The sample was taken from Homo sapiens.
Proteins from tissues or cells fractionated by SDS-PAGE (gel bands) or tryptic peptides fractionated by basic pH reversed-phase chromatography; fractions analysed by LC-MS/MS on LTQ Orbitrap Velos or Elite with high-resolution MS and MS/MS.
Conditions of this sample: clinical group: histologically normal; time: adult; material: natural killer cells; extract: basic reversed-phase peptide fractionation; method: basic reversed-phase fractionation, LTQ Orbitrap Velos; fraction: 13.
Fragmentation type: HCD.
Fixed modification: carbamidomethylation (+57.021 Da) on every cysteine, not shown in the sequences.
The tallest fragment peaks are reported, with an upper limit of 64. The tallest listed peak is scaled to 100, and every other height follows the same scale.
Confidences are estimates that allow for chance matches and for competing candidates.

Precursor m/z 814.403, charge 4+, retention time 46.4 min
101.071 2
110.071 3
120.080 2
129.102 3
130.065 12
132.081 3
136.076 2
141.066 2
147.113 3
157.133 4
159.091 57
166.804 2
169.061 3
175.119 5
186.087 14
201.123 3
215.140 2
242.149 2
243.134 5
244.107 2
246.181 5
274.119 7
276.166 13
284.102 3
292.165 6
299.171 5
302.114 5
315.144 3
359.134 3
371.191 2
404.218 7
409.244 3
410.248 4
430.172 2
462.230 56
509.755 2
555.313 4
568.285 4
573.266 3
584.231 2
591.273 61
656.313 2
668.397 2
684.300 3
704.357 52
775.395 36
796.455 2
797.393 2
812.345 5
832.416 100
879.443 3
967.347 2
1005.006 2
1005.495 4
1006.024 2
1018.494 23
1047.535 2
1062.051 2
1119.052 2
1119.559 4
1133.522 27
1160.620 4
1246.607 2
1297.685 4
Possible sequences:
  ANLFNRYPALHKPENQDIDWGALEGETR, 99%
Modified residues: none
Molecular formula: C144H216N42O45
Share of listed intensity explained: 85%
Bonds covered: 16 of 27
Source protein: Plastin-2 (LCP1, P13796)
Position in protein: 368-395
Observed mass: 3253.583 Da
Residues the ladder does not order: A1-N2, F4-Y7, P8-A9, K12-D17, G25-E26
Ion assignments: y8 = 832.416, y5 = 591.273, immonium W = 159.091, y4 = 462.230, y6 = 704.357, y7 = 775.395, y10 = 1133.522, y9 = 1018.494, b2 = 186.087, y2 = 276.166, int DW-CO = 274.119, int LE = 243.134, b3 = 299.171, y1 = 175.119, int DW = 302.114, b19 2+ isotope = 1119.559, b10 = 1160.620, b11 = 1297.685, y5-H2O = 573.266, b2-NH3 = 169.061, int WGA = 315.144, int DWG = 359.134, b7 = 879.443, immonium H = 110.071, int WG = 244.107, y9 2+ = 509.755, b19 2+ = 1119.052, y11 = 1246.607, int GALE = 371.191, b9 = 1047.535, immonium F = 120.080, b17 2+ = 1005.006, immonium Q = 101.071, int PENQD = 584.231, int GAL = 242.149, int LE-CO = 215.140, immonium Y = 136.076, int DWGA = 430.172